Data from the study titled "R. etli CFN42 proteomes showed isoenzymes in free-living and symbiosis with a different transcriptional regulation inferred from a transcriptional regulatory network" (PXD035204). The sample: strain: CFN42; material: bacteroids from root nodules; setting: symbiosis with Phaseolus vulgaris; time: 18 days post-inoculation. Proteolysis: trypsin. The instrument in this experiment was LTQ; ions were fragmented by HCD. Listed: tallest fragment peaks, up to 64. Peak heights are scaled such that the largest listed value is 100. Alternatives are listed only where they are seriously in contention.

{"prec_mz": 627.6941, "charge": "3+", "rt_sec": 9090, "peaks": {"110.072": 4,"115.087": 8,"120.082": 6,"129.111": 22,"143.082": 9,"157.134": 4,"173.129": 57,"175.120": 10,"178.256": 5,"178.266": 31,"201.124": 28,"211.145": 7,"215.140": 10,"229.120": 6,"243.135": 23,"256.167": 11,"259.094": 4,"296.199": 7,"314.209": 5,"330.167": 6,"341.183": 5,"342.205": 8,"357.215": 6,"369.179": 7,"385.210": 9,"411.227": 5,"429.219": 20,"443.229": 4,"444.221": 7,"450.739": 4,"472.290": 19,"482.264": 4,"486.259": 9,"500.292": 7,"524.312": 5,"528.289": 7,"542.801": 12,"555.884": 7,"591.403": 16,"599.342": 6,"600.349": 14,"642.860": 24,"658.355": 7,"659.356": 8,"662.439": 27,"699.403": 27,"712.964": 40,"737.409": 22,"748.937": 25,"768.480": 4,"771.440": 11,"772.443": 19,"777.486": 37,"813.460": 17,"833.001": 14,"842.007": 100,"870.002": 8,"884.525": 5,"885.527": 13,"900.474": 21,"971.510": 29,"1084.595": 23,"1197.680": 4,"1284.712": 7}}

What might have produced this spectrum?
1. AALEVLSIIAYHQPVTR - 0.99

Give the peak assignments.
imm. H (110.072), a(2) (115.087), b(2) (143.082), y(1) (175.120), b(3) (256.167), LSI-H2O internal (296.199), LSI internal (314.209), LEV internal (342.205), a(4) (357.215), b(4) (385.210), y(7)²⁺ (450.739), y(4) (472.290), y(8)²⁺ (486.259), y(9)²⁺ (542.801), y(10)²⁺ (599.342), y(5) (600.349), y(11)²⁺ (642.860), y(12)²⁺ (699.403), y(6) (737.409), y(13)²⁺ (748.937), y(14)²⁺ (813.460), y(15)²⁺ (870.002), y(7) (900.474), y(8) (971.510), y(9) (1084.595), y(10) (1197.680), y(11) (1284.712)

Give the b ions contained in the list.
b2, b3 and b4.